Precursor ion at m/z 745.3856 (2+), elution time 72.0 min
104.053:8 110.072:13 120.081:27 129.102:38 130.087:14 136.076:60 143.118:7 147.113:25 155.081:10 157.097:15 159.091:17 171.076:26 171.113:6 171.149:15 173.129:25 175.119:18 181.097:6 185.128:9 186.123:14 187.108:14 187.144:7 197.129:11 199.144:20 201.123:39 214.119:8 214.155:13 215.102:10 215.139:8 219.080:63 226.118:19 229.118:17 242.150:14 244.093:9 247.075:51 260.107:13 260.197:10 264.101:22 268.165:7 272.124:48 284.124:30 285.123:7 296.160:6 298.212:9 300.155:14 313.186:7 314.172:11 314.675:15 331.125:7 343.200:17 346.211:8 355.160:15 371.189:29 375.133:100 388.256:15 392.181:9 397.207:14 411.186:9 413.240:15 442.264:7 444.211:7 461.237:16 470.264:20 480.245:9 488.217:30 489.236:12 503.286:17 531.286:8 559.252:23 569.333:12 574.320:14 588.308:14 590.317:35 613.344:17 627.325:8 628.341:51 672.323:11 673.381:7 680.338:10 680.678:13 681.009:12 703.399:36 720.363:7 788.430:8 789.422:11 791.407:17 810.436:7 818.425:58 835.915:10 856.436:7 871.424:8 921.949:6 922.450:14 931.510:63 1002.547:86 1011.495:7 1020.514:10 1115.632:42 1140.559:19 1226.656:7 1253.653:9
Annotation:
147.113	y1
260.197	y2
388.256	y3
503.286	y4
590.317	y5
703.399	y6
818.425	y7
931.510	y8
1002.547	y9
1115.632	y10
247.075	b2
375.133	b3
488.217	b4
559.252	b5
129.102	y1-H2O
130.087	y1-NH3
343.200	y6-H2O++
1226.656	y11-NH3
613.344	y11-H2O++
219.080	a2
298.212	int(LAL)
300.155	int(ALD)
313.186	int(QLA)
331.125	int(SDQ)
413.240	int(LALD)
444.211	int(LSDQ)
104.053	immonium M
Top hit: DMQLALDLSDQLK
Posterior probability: 99%
PTMs: none
Chemical formula: C63H108N16O23S
Calculated monoisotopic mass: 1488.7494 Da
Mass error: +4.9 ppm
Share of listed intensity explained: 43%
Bonds covered: 11 of 12
From protein: Cytokine-like nuclear factor N-PAC (PSYICH_LOCUS3594, A0A9P0GAM1)
Taxon: Psylliodes chrysocephalus
Neutral mass: 1488.757 Da
Order not shown by the fragments: D1-M2

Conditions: The biological material was derived from Psylliodes chrysocephalus. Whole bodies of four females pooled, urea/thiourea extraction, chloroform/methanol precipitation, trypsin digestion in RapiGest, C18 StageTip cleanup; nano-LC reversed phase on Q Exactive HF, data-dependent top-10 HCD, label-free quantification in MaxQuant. Digestion enzyme: trypsin. These are HCD spectra.